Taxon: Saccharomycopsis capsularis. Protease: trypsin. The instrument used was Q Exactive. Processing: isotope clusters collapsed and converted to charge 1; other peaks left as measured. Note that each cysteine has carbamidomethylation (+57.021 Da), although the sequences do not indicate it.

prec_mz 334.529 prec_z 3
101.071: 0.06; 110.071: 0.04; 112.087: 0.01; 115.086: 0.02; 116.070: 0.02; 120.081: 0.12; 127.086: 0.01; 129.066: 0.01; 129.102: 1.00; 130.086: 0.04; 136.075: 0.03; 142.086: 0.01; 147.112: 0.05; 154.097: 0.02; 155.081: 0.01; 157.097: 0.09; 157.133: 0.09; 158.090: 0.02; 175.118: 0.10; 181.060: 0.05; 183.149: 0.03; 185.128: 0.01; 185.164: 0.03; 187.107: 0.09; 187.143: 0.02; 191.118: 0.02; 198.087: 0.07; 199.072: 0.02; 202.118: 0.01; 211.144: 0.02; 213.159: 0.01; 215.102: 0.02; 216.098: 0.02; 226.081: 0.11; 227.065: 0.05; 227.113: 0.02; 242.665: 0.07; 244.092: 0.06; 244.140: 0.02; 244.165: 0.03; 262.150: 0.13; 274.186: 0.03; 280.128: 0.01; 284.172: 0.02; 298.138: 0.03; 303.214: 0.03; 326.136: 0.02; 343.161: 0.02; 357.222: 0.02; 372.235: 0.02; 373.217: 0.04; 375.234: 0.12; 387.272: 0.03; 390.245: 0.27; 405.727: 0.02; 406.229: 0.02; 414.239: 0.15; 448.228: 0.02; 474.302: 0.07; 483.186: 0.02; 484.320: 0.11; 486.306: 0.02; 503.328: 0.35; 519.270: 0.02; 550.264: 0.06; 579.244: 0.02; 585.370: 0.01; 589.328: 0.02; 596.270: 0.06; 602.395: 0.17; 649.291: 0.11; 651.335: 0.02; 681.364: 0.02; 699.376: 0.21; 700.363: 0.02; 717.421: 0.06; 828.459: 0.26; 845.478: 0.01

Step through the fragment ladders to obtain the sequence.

The precursor has m/z 334.529 and charge 3+, which gives a neutral mass of 1000.565 Da.

y series read C-terminus first; origin at water plus a proton (19.018):
y1 147.112: +128.094 = K
y2 303.214: +156.102 = R
y3 390.245: +87.031 = S
y4 503.328: +113.083 = L/I
y5 602.395: +99.067 = V
y6 717.421: +115.026 = D
y7 845.478: +128.057 = Q
Remaining mass between the last y ion and MH+: 156.09 = tentatively R, or G + V, order unknown

The steps fix <gap 156.09>QDVLSRK, where a mass stands for residues that they leave open. I and L are not distinguished.

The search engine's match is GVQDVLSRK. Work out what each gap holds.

Gap 156.09 -> GV (156.090)
Calculated mass 1000.567 Da; observed 1000.565 Da.

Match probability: 99%
Annotation: 101.071 [immonium Q], 112.087 [immonium R-NH3], 129.102 [a_2+], 130.086 [y_1-NH3+], 147.112 [y_1+], 157.097 [b_2+], 185.164 [int(VL-CO)], 187.107 [int(DV-CO)], 213.159 [int(VL)], 215.102 [int(DV)], 216.098 [int(QD-CO)], 244.092 [int(QD)], 244.140 [int(SR)], 303.214 [y_2+], 343.161 [int(VQD)], 357.222 [int(LSR)], 372.235 [y_3-H2O+], 373.217 [y_3-NH3+], 390.245 [y_3+], 414.239 [y_7-H2O++], 486.306 [y_4-NH3+], 503.328 [y_4+], 585.370 [y_5-NH3+], 602.395 [y_5+], 717.421 [y_6+], 828.459 [y_7-NH3+], 845.478 [y_7+]